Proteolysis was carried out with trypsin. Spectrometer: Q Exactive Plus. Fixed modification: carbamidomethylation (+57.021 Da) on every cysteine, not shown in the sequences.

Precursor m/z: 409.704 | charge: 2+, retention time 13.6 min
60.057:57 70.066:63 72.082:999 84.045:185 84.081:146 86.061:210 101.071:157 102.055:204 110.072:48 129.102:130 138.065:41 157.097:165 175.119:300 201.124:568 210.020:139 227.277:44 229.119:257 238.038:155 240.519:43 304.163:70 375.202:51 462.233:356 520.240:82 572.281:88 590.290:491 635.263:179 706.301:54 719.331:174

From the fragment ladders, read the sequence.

Charge 2+ and m/z 409.704 put the neutral mass of the precursor at 817.393 Da.

y series (read from the C-terminus; start 19.018, water plus a proton):
y1 175.119: +156.101 = R
y2 304.163: +129.044 = E
y3 375.202: +71.039 = A
y4 462.233: +87.031 = S
y5 590.290: +128.057 = Q
y6 719.331: +129.041 = E
Interval from the last y ion to the full peptide (MH+): 99.07 = V

The match is VEQSAER (calculated mass 817.393 Da).

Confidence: firm
Assigned peaks: imm V (72.08) | imm E-H2O (84.05) | imm Q (101.07) | imm E (102.06) | y1 (175.12) | a2 (201.12) | b2 (229.12) | y2 (304.16) | y3 (375.20) | y4 (462.23) | y5-H2O (572.28) | y5 (590.29) | y6 (719.33)